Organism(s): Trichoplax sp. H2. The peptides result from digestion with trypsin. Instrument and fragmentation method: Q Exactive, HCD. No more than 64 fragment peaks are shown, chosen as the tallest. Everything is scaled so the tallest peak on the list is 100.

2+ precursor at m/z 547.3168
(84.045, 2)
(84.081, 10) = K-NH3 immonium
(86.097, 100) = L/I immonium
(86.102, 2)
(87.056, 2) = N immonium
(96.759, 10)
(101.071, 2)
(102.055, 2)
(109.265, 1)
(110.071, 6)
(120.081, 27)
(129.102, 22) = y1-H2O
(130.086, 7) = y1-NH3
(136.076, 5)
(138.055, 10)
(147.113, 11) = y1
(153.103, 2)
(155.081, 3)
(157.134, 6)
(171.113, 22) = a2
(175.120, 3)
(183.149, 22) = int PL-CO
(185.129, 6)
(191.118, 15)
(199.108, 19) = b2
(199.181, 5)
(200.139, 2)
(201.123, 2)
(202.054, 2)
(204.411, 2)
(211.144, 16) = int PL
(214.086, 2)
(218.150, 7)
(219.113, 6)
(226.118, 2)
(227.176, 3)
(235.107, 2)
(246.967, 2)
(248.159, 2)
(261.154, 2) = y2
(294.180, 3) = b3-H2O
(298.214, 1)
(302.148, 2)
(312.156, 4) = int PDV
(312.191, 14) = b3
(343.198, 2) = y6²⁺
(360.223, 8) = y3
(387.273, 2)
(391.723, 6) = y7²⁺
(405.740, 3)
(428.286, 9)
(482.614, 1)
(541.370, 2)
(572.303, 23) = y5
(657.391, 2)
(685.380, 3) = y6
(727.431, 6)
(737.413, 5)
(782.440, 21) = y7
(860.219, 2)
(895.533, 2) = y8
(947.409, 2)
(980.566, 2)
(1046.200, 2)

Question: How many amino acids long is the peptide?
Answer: Residues: 10.

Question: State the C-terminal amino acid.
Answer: Lysine (K).

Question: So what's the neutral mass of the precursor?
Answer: Applying (m/z − 1.00728) × 2 yields 1092.619 Da.

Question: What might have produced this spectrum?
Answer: TPLPLPDVNK (confidence 99%)

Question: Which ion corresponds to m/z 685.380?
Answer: m/z 685.380 is due to y6, that is, the last 6 residues (LPDVNK), charge 1+.